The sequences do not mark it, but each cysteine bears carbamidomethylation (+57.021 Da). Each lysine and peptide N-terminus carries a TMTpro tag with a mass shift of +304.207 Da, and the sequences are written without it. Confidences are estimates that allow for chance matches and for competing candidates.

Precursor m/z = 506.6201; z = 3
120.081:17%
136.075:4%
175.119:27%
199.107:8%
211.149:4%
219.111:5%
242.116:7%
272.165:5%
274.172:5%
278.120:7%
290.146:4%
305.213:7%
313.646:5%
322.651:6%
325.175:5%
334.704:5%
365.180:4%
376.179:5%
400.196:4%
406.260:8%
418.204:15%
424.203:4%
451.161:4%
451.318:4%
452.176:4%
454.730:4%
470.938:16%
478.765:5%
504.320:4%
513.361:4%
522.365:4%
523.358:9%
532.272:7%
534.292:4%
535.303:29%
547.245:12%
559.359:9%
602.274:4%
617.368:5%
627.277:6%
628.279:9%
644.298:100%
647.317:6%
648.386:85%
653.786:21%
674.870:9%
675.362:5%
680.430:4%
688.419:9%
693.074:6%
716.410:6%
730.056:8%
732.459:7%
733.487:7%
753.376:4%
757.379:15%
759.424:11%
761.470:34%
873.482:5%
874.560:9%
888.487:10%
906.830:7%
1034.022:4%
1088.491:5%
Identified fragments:
- y1+, 175.119
- y2+, 290.146
- tag ion, 305.213
- y5-H2O++, 313.646
- y5++, 322.651
- y3-H2O+, 400.196
- b1+, 406.260
- y3+, 418.204
- b2+, 535.303
- y4+, 547.245
- y5-NH3+, 627.277
- y5+, 644.298
- b3+, 648.386
- y6+, 757.379
- p++, 759.424
- b4+, 761.470
- b5+, 874.560
Rank 1: TELILPEQDR
Probability: 0.99
Monoisotopic mass: 1516.8422 Da
Precursor mass error: -2.4 ppm
Explained intensity: 55%
Cleavages seen: 9 of 9
Measured neutral mass: 1516.838 Da

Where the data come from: Derived from Homo sapiens. The proteins underwent trypsin digestion. Fragmentation by HCD; spectra measured on Orbitrap Astral.